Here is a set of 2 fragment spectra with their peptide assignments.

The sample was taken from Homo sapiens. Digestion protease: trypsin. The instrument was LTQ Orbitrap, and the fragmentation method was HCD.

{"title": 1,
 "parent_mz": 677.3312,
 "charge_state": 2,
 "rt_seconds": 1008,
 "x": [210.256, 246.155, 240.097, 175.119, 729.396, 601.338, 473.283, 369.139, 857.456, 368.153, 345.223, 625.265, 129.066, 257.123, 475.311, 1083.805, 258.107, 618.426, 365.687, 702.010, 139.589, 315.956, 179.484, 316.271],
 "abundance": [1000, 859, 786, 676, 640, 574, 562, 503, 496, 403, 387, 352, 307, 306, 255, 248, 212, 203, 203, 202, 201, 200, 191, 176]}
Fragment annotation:
175.119 → y1
246.155 → y2
345.223 → y3
473.283 → y4
601.338 → y5
729.396 → y6
857.456 → y7
240.097 → b2
369.139 → b3
257.123 → int(QQ)
258.107 → int(QE)
Putative IDs:
  (pyro)-QQEQQQQQVAR (confidence 0.99)
Elemental formula: C54H88N20O21; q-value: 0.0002; Protein: Golgi integral membrane protein 4 (GOLIM4, O00461); Residues: 446-456

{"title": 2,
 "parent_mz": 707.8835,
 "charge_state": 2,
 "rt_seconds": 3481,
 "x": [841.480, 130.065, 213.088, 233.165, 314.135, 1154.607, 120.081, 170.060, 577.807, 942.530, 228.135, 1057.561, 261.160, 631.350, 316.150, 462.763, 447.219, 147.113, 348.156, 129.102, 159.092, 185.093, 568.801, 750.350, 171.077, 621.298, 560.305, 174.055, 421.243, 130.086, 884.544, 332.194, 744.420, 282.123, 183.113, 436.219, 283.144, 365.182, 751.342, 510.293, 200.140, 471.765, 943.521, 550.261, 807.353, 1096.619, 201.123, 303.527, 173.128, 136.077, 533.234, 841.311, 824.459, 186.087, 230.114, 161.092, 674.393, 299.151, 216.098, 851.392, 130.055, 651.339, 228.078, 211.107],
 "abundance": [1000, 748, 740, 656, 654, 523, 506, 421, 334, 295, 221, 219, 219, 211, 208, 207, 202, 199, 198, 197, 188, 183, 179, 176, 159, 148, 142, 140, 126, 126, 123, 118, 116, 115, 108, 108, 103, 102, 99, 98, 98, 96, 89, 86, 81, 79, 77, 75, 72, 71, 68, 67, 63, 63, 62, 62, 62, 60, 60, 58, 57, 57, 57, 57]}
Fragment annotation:
147.113 → y1
332.194 → y3
447.219 → y4
560.305 → y5
631.350 → y6
744.420 → y7
841.480 → y8
421.243 → y8++
942.530 → y9
471.765 → y9++
1057.561 → y10
577.807 → y11++
651.339 → y12++
261.160 → b2
1154.607 → b11
129.102 → y1-H2O
130.086 → y1-NH3
824.459 → y8-NH3
462.763 → y9-H2O++
568.801 → y11-H2O++
233.165 → a2
185.093 → int(PD-CO)
186.087 → int(AN)
213.088 → int(PD)
314.135 → int(PDT)
510.293 → int(PLALD)
120.081 → immonium F
Putative IDs:
  LFPDTPLALDANK (confidence 0.99)
Elemental formula: C65H103N15O20; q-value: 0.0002; Protein: Interleukin enhancer-binding factor 3 (ILF3, Q12906); Residues: 588-600